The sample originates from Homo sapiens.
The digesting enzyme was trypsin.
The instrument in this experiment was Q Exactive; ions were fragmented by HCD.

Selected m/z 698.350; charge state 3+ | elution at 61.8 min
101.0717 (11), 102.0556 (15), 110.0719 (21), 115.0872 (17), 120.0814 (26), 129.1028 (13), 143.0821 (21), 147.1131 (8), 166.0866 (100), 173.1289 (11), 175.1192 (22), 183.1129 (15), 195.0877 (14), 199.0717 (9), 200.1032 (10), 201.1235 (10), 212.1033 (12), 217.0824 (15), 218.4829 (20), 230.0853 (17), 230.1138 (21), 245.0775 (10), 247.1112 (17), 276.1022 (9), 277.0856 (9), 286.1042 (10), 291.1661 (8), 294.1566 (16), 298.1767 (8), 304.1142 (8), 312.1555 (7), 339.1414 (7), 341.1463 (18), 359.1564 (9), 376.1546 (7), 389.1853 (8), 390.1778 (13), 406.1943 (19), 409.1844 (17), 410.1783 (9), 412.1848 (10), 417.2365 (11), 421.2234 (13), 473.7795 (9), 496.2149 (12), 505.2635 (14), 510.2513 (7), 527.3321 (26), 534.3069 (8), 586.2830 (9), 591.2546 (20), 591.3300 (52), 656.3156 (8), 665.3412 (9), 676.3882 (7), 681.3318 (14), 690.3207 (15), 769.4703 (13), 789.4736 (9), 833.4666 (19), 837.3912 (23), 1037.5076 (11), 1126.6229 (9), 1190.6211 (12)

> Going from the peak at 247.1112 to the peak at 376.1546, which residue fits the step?
Spacing 129.0434 -> glutamate (E), residue mass 129.0426.

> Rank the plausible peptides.
VM[Oxidation]ETQAQVDELK[GG]GIM[Oxidation]VR
Confidence: 0.99
Other candidates: none

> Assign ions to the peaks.
y1 +R = 175.1192, y3 +M[Oxidation]V = 421.2234, y4 +I = 534.3069, y5 +G = 591.3300, y6 +K[GG] = 833.4666, y6++ = 417.2365, y7++ +L = 473.7795, y9 +DE = 1190.6211, b2 +VM[Oxidation] = 247.1112, b3 +E = 376.1546, y5-CH4SO = 527.3321, y6-CH4SO = 769.4703, y9-CH4SO = 1126.6229, b2-CH4SO = 183.1129, b3-CH4SO = 312.1555, immonium Q = 101.0717, immonium E = 102.0556

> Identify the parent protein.
Vesicle-associated membrane protein 7 (VAMP7, P51809), residues 126 to 142.

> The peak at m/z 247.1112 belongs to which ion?
m/z 247.1112: b2, the first 2 residues (VM), charge 1+.

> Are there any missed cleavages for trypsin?
Zero.

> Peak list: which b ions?
b2 and b3.